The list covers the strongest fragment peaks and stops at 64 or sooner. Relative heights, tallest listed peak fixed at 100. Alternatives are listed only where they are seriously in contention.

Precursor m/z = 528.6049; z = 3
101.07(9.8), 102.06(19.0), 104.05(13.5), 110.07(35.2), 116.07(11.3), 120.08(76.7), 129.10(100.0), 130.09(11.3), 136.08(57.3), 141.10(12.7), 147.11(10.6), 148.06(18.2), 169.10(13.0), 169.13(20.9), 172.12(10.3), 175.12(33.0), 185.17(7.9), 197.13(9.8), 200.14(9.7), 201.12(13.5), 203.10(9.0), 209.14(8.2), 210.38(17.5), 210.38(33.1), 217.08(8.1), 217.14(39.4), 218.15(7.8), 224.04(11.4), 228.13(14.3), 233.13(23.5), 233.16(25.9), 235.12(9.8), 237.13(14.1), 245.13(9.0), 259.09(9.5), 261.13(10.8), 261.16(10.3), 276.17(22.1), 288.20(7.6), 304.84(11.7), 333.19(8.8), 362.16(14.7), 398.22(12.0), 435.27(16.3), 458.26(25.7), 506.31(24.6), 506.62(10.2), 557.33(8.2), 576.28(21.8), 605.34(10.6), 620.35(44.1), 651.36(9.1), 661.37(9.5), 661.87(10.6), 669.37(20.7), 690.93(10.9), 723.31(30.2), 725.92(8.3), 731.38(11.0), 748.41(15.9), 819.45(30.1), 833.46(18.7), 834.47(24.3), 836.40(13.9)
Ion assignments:
imm(Q)	101.07
imm(M)	104.05
b2-H2O^2	120.08
y1	175.12
y2	288.20
b6^2	362.16
y3	435.27
y4	506.31
b5	576.28
y5	620.35
b6	723.31
y6-NH3	731.38
y6	748.41
b7	836.40
Suggested sequence: KQDFGM[Oxidation]IQNAFIR
Confidence: 99%
Mods: oxidation on M6
Matched intensity: 28%
Backbone bonds with an ion: 8 of 12
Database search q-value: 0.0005
Observed mass: 1582.793 Da
Order not shown by the fragments: K1-G5

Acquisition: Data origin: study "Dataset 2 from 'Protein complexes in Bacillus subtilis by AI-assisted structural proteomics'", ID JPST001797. Sampled organism(s): Bacillus subtilis subsp. subtilis str. 168. Proteins were proteolysed with trypsin. The instrument used was Q Exactive HF.